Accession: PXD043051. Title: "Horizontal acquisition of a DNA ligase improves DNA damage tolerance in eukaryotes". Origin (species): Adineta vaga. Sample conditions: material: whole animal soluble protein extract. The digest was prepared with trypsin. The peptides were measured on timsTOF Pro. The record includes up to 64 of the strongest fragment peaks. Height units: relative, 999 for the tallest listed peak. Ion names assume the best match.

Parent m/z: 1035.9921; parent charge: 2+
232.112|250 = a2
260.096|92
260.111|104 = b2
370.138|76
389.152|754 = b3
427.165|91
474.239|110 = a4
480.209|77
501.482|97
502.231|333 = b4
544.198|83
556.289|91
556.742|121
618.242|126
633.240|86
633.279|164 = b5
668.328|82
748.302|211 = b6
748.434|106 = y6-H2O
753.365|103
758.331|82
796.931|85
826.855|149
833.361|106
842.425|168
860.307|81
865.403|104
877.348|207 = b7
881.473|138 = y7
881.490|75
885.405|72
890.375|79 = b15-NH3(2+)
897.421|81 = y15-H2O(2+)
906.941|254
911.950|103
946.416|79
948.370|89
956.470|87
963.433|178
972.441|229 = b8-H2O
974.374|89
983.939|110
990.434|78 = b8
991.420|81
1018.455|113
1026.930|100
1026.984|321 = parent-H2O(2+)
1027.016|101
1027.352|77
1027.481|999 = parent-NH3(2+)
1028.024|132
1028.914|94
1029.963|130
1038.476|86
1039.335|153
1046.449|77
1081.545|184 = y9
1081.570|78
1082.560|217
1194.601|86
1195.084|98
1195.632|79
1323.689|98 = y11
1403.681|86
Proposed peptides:
1. C[Carbamidomethyl]VELMDEIAEDKESFKK	firm
Explained intensity: 48% | Measured neutral mass: 2069.970 Da